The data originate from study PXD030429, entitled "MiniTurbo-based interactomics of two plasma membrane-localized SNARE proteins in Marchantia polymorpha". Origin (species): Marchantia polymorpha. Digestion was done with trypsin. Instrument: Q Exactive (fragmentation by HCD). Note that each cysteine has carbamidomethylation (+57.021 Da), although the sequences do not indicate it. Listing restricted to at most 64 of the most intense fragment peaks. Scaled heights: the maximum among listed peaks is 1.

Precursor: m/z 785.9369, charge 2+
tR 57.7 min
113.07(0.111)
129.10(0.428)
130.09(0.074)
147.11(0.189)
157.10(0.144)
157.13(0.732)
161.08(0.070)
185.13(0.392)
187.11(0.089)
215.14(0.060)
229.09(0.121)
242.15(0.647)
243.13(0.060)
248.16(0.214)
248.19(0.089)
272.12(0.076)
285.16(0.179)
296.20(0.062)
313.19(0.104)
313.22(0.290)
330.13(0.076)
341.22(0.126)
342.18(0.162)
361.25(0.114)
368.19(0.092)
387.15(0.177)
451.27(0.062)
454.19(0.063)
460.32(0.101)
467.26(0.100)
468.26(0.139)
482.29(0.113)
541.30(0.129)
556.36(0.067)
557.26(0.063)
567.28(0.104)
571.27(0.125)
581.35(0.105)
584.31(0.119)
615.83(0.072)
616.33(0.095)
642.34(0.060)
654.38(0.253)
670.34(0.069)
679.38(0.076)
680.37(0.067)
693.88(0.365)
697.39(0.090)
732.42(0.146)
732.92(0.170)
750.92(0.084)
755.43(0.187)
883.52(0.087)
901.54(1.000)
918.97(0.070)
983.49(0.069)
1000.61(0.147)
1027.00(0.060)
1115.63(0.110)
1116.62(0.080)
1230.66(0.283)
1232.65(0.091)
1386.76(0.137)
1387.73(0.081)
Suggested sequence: AIGVDDVPSKEVLTK
Estimated confidence: 0.99
Also possible: none
Mods: none
Formula: C69H119N17O24
Calculated monoisotopic mass: 1569.8614 Da
Mass error: -1.4 ppm
Intensity explained: 69%
Backbone bonds with an ion: 10 of 14
Source protein: D-3-phosphoglycerate dehydrogenase (AXG93_1333s1150, A0A176WQX5)
Termini: one end was not made by the enzyme
Residues the ladder does not order: A1-I2, P8-E11
Assigned peaks: 901.54 y8 | 157.13 a2 | 242.15 b3 | 129.10 y1-18 | 185.13 b2 | 693.88 y13^2 | 313.22 a4 | 1230.66 y11 | 654.38 internal PSKEVL | 248.16 y2 | 147.11 y1 | 387.15 internal GVDD | 1000.61 y9 | 157.10 internal GV | 1386.76 y13 | 541.30 internal PSKEV | 341.22 b4 | 571.27 b6 | 361.25 y3 | 1115.63 y10 | 313.19 internal PSK | 460.32 y4 | 616.33 y11^2 isotope | 883.52 y8-18 | 272.12 internal GVD | 330.13 internal VDD | 130.09 y1-17 | 615.83 y11^2 | 670.34 b7 | 451.27 y8^2 | 215.14 internal LT | 642.34 a7